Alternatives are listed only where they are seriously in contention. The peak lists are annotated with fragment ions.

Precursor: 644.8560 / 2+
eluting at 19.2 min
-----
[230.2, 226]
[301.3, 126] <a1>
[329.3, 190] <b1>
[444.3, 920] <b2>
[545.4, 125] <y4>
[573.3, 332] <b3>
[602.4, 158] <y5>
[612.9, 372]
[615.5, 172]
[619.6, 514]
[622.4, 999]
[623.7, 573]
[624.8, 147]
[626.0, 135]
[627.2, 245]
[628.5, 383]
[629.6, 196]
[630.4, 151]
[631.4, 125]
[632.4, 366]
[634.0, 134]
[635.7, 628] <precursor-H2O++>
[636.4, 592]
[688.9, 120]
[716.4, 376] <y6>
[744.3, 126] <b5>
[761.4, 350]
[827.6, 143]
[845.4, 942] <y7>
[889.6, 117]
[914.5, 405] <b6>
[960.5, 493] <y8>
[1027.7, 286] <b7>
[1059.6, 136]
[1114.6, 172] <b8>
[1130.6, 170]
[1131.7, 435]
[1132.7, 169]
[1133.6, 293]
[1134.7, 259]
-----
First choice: [TMT6plex]-VDENGK[Acetyl]ISR - almost certain
Error: -0.9 ppm; Explained intensity: 41%; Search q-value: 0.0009; Protein match: Ubiquitin-ribosomal protein eS31 fusion protein (RPS27A, P62979); Protein's organism: Homo sapiens; Measured neutral mass: 1287.697 Da

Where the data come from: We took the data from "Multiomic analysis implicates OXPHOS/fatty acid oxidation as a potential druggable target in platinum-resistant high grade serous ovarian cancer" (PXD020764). Material from Homo sapiens was analysed. Experimental condition: material: cells; health: high grade serous ovarian cancer; extract: acetyl-lysine peptide enrichment (acetylome); multiplexed conditions: cell line pairs (platinum-sensitive and resistant), carboplatin 8 h, 24 h or vehicle, plus bridge channel. Proteins were digested with trypsin. The instrument was Orbitrap Fusion, and the fragmentation method was CID. Fragments were measured at unit resolution, so match them within 0.5 m/z.